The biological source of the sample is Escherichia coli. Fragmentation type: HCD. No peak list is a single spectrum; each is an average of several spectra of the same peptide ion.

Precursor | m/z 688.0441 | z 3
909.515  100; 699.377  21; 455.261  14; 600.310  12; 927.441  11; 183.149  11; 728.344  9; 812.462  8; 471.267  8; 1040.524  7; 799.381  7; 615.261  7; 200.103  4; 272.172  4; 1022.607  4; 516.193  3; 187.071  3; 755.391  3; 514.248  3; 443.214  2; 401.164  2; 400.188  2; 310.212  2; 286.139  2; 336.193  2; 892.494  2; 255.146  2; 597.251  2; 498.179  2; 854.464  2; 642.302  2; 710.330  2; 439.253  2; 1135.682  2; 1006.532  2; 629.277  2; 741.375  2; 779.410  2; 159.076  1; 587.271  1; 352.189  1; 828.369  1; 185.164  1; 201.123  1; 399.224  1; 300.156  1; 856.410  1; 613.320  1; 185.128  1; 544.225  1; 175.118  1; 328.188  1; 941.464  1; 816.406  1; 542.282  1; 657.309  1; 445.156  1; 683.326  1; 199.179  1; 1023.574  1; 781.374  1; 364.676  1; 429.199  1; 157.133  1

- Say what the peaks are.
  175.118	y1
272.172	y2
471.267	y4
600.310	y5
699.377	y6
812.462	y7
909.515	y8
455.261	y8(2+)
1022.607	y9
1135.682	y10
187.071	b2
286.139	b3
401.164	b4
516.193	b5
615.261	b6
728.344	b7
799.381	b8
927.441	b9
1040.524	b10
255.146	y2-NH3
892.494	y8-NH3
498.179	b5-H2O
597.251	b6-H2O
710.330	b7-H2O
781.374	b8-H2O
159.076	a2
587.271	a6
157.133	internal LA-CO
185.128	internal LA
200.103	internal AQ
300.156	internal VEA
310.212	internal PLV
328.188	internal DVL
399.224	internal DVLA
429.199	internal VDDV
439.253	internal PLVE
443.214	internal DDVL
445.156	internal DVDD

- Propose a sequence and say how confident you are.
  ADVDDVLAQLIPLVEAQPR
Conf.: confident, 99%

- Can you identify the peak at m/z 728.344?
  The ion b7 accounts for m/z 728.344: the first 7 residues (ADVDDVL), charge 1+.